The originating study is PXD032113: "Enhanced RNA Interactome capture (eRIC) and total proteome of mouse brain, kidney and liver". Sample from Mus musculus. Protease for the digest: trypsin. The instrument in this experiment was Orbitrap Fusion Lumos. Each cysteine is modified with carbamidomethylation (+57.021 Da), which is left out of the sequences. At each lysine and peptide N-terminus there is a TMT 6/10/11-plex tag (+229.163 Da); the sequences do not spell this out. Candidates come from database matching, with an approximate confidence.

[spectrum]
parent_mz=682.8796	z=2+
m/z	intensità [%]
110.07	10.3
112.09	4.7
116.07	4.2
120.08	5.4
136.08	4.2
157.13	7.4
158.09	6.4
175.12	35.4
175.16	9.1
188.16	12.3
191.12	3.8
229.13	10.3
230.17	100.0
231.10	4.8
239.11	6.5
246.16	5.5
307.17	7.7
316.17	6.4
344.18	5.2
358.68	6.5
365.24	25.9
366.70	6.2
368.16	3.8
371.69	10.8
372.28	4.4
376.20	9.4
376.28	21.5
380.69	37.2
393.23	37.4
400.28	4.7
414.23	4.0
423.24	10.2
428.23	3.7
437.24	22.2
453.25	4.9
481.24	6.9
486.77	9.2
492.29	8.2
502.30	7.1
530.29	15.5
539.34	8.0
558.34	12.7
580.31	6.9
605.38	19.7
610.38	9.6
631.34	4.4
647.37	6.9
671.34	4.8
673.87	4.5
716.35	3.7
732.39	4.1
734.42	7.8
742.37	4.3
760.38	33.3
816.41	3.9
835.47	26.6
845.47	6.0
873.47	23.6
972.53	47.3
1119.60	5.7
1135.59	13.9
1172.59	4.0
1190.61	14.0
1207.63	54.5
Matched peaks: 110.07 [Imm-H], 112.09 [Imm-R-NH3], 120.08 [Imm-F], 136.08 [Imm-Y], 158.09 [y1-NH3+], 175.12 [y1+], 229.13 [y2-NH3+], 230.17 [whole tag], 231.10 [int. TE], 239.11 [int. HT], 246.16 [y2+], 344.18 [int. TEI], 365.24 [a1+], 368.16 [int. HTE], 371.69 [b4-H2O++], 376.20 [y3-NH3+], 380.69 [b4++], 393.23 [b1+], 428.23 [b5-H2O++], 437.24 [b5++], 481.24 [int. HTEI], 486.77 [b6++], 492.29 [y4+], 502.30 [a2+], 530.29 [b2+], 605.38 [y5+], 631.34 [b3+], 673.87 [precursor-H2O++], 732.39 [a4+], 734.42 [y6+], 742.37 [b4-H2O+], 760.38 [b4+], 835.47 [y7+], 845.47 [a5+], 873.47 [b5+], 972.53 [b6+], 1119.60 [b7+]
Likeliest peptide: YHTEIVFAR
Confidence: 99%
Calculated mass: 1363.7451 Da; Precursor mass error: -0.4 ppm; Share of listed intensity explained: 69%; Bond coverage: 8 of 8; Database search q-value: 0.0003; Species: Mus musculus